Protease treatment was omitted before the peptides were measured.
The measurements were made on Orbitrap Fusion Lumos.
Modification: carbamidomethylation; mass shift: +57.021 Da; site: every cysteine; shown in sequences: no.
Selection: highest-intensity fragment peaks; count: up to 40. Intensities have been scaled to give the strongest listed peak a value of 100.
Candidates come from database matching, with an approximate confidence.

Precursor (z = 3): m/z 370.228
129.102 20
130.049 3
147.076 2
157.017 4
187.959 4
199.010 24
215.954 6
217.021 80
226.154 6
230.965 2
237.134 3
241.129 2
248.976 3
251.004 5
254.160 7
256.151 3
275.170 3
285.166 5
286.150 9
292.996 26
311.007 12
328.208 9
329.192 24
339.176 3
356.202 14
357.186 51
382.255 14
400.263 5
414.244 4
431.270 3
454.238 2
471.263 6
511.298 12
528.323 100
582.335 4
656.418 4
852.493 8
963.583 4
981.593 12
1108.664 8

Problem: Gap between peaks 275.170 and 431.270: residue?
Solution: Gap of 156.100 observed, consistent with residue mass 156.101 for arginine (R).

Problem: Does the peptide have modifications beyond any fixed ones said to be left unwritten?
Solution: No, none to report.

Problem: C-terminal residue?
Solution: Q (glutamine).

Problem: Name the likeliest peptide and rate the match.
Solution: RQAPKPRKQ
Est. probability: 99%

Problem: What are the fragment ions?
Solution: y(1)-NH3 130.05 | y(1) 147.08 | y(4)-NH3++ 256.15 | y(2) 275.17 | b(2) 285.17 | a(3) 328.21 | b(3)-NH3 339.18 | b(3) 356.20 | internal KPR 382.26 | y(3)-NH3 414.24 | y(3) 431.27 | y(4)-NH3 511.30 | y(4) 528.32 | y(5) 656.42 | p 1108.66

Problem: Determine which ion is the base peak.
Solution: m/z 528.323 is assigned as y(4), that is, the last 4 residues (PRKQ), charge 1+.

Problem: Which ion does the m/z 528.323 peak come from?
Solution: The ion observed at m/z 528.323 is y(4). It represents the last 4 residues (PRKQ), charge 1+.

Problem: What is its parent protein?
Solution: Dermcidin (DCD, P81605, Homo sapiens), residues 53 to 61.

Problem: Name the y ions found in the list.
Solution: y1, y2, y3, y4 and y5.